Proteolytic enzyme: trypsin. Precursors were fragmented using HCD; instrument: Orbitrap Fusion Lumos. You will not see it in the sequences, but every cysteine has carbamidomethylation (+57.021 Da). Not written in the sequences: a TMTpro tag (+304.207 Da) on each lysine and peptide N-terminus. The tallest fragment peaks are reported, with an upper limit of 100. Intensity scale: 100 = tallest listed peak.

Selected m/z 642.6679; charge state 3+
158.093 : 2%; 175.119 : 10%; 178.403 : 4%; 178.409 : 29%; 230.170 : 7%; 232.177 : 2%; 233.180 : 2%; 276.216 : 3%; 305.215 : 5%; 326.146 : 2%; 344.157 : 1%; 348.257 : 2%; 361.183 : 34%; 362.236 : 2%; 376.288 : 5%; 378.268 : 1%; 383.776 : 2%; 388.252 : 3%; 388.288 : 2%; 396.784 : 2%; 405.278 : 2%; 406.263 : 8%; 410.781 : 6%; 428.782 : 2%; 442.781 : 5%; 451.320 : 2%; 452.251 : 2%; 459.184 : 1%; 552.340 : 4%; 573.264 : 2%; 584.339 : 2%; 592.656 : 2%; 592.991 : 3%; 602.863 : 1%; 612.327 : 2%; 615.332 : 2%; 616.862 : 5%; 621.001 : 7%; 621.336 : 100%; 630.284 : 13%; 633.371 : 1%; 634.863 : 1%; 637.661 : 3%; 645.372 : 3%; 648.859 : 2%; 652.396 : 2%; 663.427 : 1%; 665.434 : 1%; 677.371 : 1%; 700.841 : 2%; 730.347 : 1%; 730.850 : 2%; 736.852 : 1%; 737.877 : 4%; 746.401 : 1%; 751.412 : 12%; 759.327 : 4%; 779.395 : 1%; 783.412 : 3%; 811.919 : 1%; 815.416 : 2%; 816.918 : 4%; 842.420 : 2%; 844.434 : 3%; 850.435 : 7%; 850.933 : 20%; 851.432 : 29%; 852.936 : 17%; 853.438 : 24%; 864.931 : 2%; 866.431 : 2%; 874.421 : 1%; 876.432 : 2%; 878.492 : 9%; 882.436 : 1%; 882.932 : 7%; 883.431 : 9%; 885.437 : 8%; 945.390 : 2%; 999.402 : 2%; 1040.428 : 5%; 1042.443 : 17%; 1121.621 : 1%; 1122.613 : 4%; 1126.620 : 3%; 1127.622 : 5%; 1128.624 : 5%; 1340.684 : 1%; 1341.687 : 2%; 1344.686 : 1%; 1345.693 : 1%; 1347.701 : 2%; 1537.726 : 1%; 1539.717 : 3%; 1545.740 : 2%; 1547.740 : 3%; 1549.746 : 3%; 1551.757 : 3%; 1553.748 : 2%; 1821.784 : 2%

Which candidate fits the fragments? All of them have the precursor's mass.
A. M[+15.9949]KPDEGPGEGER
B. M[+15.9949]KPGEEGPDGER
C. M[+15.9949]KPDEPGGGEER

M[+15.9949]KPGEEGPDGER, candidate B. A count of matched b and y ions gives 10 for A, 15 for B and 8 for C.

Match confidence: 99%
Explained peaks: 175.119 y1, 361.183 y3, 573.264 y5, 630.284 y6, 759.327 y7, 945.390 y9, 1042.443 y10, 737.877 y11++, 452.251 b1, 442.781 b2++, 584.339 b5++, 648.859 b6++, 677.371 b7++, 783.412 b9++, 811.919 b10++, 158.093 y1-NH3, 344.157 y3-NH3, 459.184 y4-NH3, 621.336 p-CH4SO+++, 305.215 tag ion